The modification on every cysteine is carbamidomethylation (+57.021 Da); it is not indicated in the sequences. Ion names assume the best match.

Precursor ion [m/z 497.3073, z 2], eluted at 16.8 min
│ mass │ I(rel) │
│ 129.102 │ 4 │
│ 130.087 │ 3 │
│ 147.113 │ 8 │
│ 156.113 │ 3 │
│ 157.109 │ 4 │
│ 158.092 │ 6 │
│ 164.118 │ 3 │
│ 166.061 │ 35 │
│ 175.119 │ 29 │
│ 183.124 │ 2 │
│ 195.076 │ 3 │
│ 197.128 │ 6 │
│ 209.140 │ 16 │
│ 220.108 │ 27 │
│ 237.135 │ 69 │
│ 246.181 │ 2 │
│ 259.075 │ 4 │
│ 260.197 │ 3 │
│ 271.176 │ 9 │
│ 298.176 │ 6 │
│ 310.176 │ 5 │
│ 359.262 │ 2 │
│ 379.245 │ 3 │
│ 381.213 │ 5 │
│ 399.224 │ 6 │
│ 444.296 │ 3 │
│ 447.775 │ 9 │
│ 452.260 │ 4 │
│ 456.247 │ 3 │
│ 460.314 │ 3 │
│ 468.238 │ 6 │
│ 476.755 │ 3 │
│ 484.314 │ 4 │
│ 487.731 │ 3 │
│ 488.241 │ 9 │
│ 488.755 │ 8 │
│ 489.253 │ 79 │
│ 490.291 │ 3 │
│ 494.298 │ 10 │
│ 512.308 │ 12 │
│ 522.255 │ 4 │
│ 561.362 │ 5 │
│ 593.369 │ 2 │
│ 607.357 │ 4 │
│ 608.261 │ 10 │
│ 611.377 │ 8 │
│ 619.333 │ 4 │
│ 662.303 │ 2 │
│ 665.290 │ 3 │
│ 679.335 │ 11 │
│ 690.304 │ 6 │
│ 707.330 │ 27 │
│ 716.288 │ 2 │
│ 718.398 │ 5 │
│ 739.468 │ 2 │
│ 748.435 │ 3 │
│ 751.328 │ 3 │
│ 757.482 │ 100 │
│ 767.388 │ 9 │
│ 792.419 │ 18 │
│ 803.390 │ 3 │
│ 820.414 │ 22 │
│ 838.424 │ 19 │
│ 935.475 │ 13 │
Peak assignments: 147.113 is y1, 246.181 is y2, 359.262 is y3, 460.314 is y4, 561.362 is y5, 757.482 is y7, 379.245 is y7(2+), 447.775 is y8(2+), 237.135 is b2, 748.435 is b7, 129.102 is y1-18, 130.087 is y1-17, 739.468 is y7-18, 209.140 is a2, 298.176 is int. PVT, 399.224 is int. PVTT, 512.308 is int. PVTTL, 611.377 is int. PVTTLV
Possible peptides:
  VHPVTTLVK | 99%
Precursor mass error: -1.8 ppm
Intensity explained: 37%
Cleavages seen: 7 of 8
Taxon: Mus musculus
Apparently also in the isolation window: RACYGVLR/2 at m/z 497.77, with 175.119 is y1, 444.296 is y4, 607.357 is y5, 608.261 is b5, 707.330 is b6, 767.388 is y6, 820.414 is b7, 838.424 is y7

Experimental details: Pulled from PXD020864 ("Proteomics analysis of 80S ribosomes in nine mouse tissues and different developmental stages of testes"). In terms of species, the sample is from Mus musculus. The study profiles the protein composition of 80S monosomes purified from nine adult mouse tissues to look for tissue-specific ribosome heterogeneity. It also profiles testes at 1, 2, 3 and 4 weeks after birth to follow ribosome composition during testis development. The sample: material: testis; time: adult; extract: 80S ribosome (monosome) proteins. Digestion of the proteins employed trypsin. Data were collected with HCD fragmentation on Orbitrap Fusion Lumos.